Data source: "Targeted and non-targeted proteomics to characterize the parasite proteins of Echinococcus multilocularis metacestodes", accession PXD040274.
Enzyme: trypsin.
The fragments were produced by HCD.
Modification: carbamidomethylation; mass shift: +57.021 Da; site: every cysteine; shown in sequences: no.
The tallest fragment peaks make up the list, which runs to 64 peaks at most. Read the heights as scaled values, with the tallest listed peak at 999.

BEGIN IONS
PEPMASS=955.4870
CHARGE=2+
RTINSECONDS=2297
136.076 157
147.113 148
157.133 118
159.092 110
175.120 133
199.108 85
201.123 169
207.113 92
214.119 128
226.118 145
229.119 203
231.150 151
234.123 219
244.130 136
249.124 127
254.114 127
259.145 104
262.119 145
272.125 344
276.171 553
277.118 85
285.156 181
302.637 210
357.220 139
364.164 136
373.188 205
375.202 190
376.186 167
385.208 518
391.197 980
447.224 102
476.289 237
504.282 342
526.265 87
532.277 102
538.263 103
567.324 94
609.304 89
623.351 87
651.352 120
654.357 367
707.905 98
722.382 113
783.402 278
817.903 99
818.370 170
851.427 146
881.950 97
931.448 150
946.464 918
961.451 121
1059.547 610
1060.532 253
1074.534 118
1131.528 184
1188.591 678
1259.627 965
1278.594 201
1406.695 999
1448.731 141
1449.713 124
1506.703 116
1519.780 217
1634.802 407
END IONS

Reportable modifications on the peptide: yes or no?
None to report.

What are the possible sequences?
* FKDIFAEIYESTYRK (99%)

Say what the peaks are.
* 147.113 = y1+
* 567.324 = y4+
* 654.357 = y5+
* 783.402 = y6+
* 946.464 = y7+
* 1059.547 = y8+
* 1188.591 = y9+
* 1259.627 = y10+
* 1406.695 = y11+
* 1519.780 = y12+
* 1634.802 = y13+
* 817.903 = y13++
* 881.950 = y14++
* 276.171 = b2+
* 391.197 = b3+
* 504.282 = b4+
* 651.352 = b5+
* 722.382 = b6+
* 851.427 = b7+
* 259.145 = b2-NH3+
* 373.188 = b3-H2O+
* 476.289 = a4+
* 623.351 = a5+
* 201.123 = int(DI-CO)
* 229.119 = int(DI)
* 244.130 = int(KD)
* 376.186 = int(DIF)
* 447.224 = int(DIFA)
* 136.076 = imm Y

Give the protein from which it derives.
Isocitrate dehydrogenase [NADP] (EmuJ_001068500, A0A068YDW6), residues 233 to 247 (not unique: other genes encoding it, 1).